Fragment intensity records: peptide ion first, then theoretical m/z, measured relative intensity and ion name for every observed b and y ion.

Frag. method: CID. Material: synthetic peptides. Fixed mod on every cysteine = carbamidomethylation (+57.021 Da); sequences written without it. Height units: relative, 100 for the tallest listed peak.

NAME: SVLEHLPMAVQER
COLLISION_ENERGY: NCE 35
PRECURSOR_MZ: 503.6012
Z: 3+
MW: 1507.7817
mass	norm. int.	Annotation
187.108	9	b2
266.148	3	y4++
301.666	3	y5++
304.162	3	y2
388.719	3	b7++
415.713	14	y7++
432.220	15	y3
454.239	7	b8++
489.758	12	b9++
531.289	10	y4
539.292	9	b10++
540.785	3	y9++
602.326	10	y5
603.321	6	b11++
605.306	10	y10++
661.848	100	y11++
679.377	5	b6
733.366	3	y6
830.419	3	y7
907.471	2	b8
978.508	4	b9
//

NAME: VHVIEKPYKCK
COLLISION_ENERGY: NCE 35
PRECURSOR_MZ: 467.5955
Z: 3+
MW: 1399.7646
mass	norm. int.	Annotation
237.135	33	b2
307.143	1	y2
336.203	13	b3
348.181	13	y5++
412.228	13	y6++
435.238	30	y3
449.287	3	b4
476.750	1	y7++
533.292	21	y8++
578.330	11	b5
582.826	100	y9++
598.302	1	y4
651.355	5	y10++
695.354	11	y5
706.425	2	b6
823.449	1	y6
//

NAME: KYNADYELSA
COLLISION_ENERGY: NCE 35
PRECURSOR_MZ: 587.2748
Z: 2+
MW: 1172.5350
mass	norm. int.	Annotation
177.087	11	y2
290.171	4	y3
406.208	3	b3
419.214	7	y4
442.693	2	b7++
477.246	6	b4
499.235	13	b8++
542.751	100	b9++
697.304	3	y6
755.336	12	b6
768.341	2	y7
884.378	19	b7
997.463	66	b8
1084.495	2	b9
//

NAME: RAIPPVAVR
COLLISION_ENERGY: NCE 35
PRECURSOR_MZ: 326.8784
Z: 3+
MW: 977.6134
mass	norm. int.	Annotation
171.118	1	b3++
173.116	3	y3++
175.119	5	y1
219.645	41	b4++
222.650	4	y4++
228.146	3	b2
268.171	100	b5++
271.176	5	y5++
274.187	11	y2
317.705	56	b6++
319.703	47	y6++
341.230	55	b3
345.224	90	y3
353.224	10	b7++
376.245	3	y7++
402.758	2	b8++
411.763	6	y8++
438.282	12	b4
444.293	34	y4
541.346	24	y5
634.404	3	b6
//

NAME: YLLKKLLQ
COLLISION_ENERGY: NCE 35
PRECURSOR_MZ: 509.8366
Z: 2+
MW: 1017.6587
mass	norm. int.	Annotation
147.076	6	y1
260.160	8	y2
277.155	39	b2
315.221	3	y5++
371.763	34	y6++
373.245	2	y3
390.239	5	b3
428.305	34	y7++
436.802	2	b7++
501.340	42	y4
518.334	1	b4
629.434	39	y5
646.429	4	b5
742.519	100	y6
759.513	11	b6
855.603	4	y7
872.597	40	b7
//

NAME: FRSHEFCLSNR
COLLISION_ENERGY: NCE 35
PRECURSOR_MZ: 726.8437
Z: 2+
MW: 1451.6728
mass	norm. int.	Annotation
289.162	4	y2
304.177	25	b2
329.159	8	b5++
376.194	17	y3
391.209	12	b3
398.692	8	y6++
402.693	4	b6++
463.213	4	y7++
482.708	42	b7++
489.278	12	y4
528.268	33	b4
531.743	21	y8++
539.250	21	b8++
575.259	33	y9++
582.766	12	b9++
639.788	21	b10++
649.309	29	y5
653.309	17	y10++
657.310	75	b5
796.377	100	y6
804.379	25	b6
925.420	29	y7
964.409	12	b7
1062.479	33	y8
1077.493	25	b8
1149.511	67	y9
1164.526	8	b9
1278.568	33	b10
//

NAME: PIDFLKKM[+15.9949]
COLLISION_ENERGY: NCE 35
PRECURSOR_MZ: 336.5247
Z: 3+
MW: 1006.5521
mass	norm. int.	Annotation
147.578	2	y2++
166.053	9	y1
211.144	11	b2
268.167	7	y4++
294.148	11	y2
326.171	50	b3
341.701	20	y5++
357.713	5	b6++
399.215	55	y6++
422.243	55	y3
455.757	100	y7++
473.239	18	b4
535.327	14	y4
586.324	2	b5
682.396	5	y5
//

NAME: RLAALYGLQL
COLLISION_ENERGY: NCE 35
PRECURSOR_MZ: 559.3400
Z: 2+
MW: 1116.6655
mass	norm. int.	Annotation
260.160	20	y2
270.192	3	b2
341.230	5	b3
373.245	20	y3
412.267	12	b4
430.266	100	y4
493.793	57	b9++
525.351	45	b5
593.329	26	y5
688.414	51	b6
706.413	5	y6
745.436	53	b7
777.451	4	y7
858.520	69	b8
986.578	12	b9
//

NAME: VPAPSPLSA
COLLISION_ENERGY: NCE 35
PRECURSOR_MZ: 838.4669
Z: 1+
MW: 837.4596
mass	norm. int.	Annotation
268.166	1	b3
365.218	1	b4
387.224	48	y4
452.250	19	b5
474.256	5	y5
571.309	100	y6
642.346	24	y7
662.387	32	b7
739.398	33	y8
749.419	12	b8
//

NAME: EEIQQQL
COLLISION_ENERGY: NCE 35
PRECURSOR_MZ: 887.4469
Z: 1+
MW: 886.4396
mass	norm. int.	Annotation
259.092	2	b2
372.177	7	b3
388.219	22	y3
500.235	17	b4
516.278	21	y4
628.294	52	b5
629.362	24	y5
756.352	100	b6
758.404	8	y6
//

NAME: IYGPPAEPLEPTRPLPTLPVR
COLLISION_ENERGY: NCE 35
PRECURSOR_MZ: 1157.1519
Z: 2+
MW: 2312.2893
mass	norm. int.	Annotation
371.240	2	y3
484.324	1	y4
585.372	1	y5
599.319	1	b6
623.885	17	y11++
682.425	7	y6
688.406	2	y12++
728.361	6	b7
793.475	100	y14++
795.509	3	y7
857.996	6	y15++
892.561	26	y8
893.515	9	y16++
938.498	3	b9
942.041	5	y17++
990.568	24	y18++
1019.078	24	y19++
1020.562	2	b19++
1048.663	2	y9
1067.541	10	b10
1100.610	3	y20++
1149.710	3	y10
1246.763	23	y11
1421.742	8	b13
1518.795	1	b14
1585.942	5	y14
1631.879	4	b15
1829.980	2	b17
1943.064	3	b18
//

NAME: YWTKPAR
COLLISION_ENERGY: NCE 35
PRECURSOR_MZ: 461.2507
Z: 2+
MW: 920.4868
mass	norm. int.	Annotation
175.119	3	y1
343.209	24	y3
350.150	34	b2
379.719	13	y6++
451.198	9	b3
471.304	15	y4
572.352	100	y5
758.431	3	y6
//

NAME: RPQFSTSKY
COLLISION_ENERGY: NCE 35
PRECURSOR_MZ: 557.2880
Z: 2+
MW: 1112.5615
mass	norm. int.	Annotation
182.081	4	y1
249.632	1	y4++
254.161	6	b2
293.148	2	y5++
310.176	5	y2
359.188	1	b6++
382.220	7	b3
397.208	5	y3
402.704	1	b7++
430.711	2	y7++
466.751	19	b8++
479.237	4	y8++
498.256	10	y4
529.288	22	b4
585.288	3	y5
616.320	12	b5
717.368	36	b6
732.356	3	y6
804.400	100	b7
860.415	2	y7
932.495	21	b8
957.468	2	y8
//

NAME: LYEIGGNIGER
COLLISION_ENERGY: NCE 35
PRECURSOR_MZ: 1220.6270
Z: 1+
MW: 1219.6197
mass	norm. int.	Annotation
361.183	2	y3
406.197	3	b3
474.267	11	y4
519.281	2	b4
588.310	4	y5
645.331	6	y6
702.353	19	y7
747.367	7	b7
815.437	100	y8
860.451	7	b8
944.480	9	y9
1046.515	3	b10
1107.543	5	y10
//